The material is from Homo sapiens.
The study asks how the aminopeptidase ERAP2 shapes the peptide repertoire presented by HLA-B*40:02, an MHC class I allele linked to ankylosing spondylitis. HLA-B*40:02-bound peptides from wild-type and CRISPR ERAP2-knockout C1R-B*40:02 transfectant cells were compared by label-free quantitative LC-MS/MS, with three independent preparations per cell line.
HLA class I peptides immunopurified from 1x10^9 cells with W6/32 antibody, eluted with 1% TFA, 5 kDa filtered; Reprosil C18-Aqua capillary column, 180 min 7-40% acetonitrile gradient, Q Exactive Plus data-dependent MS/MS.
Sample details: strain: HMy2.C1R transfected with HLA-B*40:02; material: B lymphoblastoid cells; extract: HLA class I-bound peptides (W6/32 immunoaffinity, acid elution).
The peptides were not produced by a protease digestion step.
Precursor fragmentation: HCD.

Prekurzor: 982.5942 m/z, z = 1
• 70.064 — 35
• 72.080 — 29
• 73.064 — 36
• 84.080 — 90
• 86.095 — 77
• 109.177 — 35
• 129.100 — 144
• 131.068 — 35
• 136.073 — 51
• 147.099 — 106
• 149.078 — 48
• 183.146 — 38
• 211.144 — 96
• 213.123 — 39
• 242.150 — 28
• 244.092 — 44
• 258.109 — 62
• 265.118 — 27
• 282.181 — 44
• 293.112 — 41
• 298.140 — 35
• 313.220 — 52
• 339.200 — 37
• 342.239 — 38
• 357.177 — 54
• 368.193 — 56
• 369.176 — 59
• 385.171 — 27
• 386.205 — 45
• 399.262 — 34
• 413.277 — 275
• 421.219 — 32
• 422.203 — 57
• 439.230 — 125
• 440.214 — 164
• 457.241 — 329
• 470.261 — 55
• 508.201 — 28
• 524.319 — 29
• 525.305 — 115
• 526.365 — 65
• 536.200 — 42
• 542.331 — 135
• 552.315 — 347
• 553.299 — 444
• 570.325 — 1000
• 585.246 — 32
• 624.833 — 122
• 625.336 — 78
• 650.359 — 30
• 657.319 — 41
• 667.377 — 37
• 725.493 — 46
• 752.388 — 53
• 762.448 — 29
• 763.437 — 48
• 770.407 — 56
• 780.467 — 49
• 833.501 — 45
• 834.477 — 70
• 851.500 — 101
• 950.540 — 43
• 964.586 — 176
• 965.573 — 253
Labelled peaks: 70.064: P immonium, 84.080: K-NH3 immonium, 86.095: L/I immonium, 211.144: internal IP, 258.109: b2, 282.181: internal AIP, 386.205: b3, 413.277: y4, 439.230: b4-H2O, 440.214: b4-NH3, 457.241: b4, 526.365: y5, 542.331: a5, 552.315: b5-H2O, 553.299: b5-NH3, 570.325: b5, 650.359: b6-NH3, 667.377: b6, 725.493: y7, 762.448: b7-H2O, 763.437: b7-NH3, 780.467: b7, 834.477: b8-NH3, 851.500: b8, 964.586: p-H2O, 965.573: p-NH3
Sequences that fit:
1) QEKAIPLAL | 99%
Mods: none | Share of listed intensity explained: 69% | Bond coverage: 7 of 8 | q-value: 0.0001 | Source protein: Probable ATP-dependent RNA helicase DDX56 (DDX56, Q9NY93) | Location: 34-42 | Species: Homo sapiens | Observed mass: 981.587 Da | Stretches of unproven order: Q1-E2